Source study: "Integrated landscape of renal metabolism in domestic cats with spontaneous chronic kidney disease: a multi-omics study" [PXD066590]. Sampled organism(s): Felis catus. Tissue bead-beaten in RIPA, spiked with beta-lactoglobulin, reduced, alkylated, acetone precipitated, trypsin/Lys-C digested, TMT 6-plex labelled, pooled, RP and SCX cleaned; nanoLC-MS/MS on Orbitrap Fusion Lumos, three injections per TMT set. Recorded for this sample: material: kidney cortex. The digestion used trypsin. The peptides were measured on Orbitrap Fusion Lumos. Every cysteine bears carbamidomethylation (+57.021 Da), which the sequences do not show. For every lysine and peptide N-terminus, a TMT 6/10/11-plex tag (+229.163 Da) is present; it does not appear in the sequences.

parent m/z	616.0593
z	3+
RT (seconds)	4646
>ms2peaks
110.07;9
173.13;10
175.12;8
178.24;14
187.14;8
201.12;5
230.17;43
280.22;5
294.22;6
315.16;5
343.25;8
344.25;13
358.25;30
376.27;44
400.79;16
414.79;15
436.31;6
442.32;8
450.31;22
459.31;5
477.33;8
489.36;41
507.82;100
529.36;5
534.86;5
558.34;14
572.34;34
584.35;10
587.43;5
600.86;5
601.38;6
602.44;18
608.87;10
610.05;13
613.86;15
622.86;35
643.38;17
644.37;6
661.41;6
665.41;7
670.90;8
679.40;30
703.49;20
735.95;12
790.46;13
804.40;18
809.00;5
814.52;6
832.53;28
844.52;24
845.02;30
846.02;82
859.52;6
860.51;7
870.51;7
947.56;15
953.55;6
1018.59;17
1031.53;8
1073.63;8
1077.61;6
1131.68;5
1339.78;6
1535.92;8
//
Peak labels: 376.27 [y1+ +K], 489.36 [y2+ +L], 602.44 [y3+ +L], 703.49 [y4+ +T], 832.53 [y5+ +E], 947.56 [y6+ +D], 1018.59 [y7+ +A], 1131.68 [y8+ +L], 587.43 [b1+ +K], 294.22 [b1++], 358.25 [b2++ +Q], 414.79 [b3++ +L], 450.31 [b4++ +A], 507.82 [b5++ +D], 572.34 [b6++ +E], 622.86 [b7++ +T], 679.40 [b8++ +L], 735.95 [b9++ +L], 814.52 [y5-H2O+], 613.86 [b7-H2O++], 610.05 [precursor-H2O+++], 230.17 [cleaved tag]
Potential peptides:
  KQLADETLLK (prob. 99%)
Modified residues: only the fixed ones; Explained intensity: 55%; Order taken from the database: none